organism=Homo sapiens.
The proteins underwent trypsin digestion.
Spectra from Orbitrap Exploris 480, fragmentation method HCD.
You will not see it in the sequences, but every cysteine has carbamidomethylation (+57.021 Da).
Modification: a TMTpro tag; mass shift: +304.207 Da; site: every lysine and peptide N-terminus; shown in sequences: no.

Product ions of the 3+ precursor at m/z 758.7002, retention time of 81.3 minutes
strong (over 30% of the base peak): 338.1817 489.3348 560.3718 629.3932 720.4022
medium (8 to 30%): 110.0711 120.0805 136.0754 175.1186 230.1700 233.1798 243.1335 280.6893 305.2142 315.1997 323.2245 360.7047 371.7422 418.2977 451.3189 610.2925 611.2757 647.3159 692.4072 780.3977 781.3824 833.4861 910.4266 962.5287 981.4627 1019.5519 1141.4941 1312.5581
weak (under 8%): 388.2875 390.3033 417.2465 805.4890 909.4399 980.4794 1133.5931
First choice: LAACLEGNCAEGLGTN[+0.9840]YR
P(correct): 98%
Modified residues: deamidation on N16; Elemental formula: C88[13C]7H153N25[15N]2O33S2; Calculated monoisotopic mass: 2273.0741 Da; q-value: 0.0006; Protein match: Prothrombin (F2, P00734); Residues: 100-117; Residues the ladder does not order: G12-L13, G14-N16
Ion assignments:
y2+ 338.1817
b4+ 720.4022
b3+ 560.3718
b2+ 489.3348
b5+ 833.4861
y7+ 781.3824
b1+ 418.2977
y1+ 175.1186
b6+ 962.5287
whole tag 305.2142
y5+ 611.2757
y9+ 981.4627
y8+ 910.4266
a4+ 692.4072
immonium Y 136.0754
y12+ 1312.5581
y10+ 1141.4941
internal LE 243.1335
b7+ 1019.5519
a5+ 805.4890
a1+ 390.3033
b8+ 1133.5931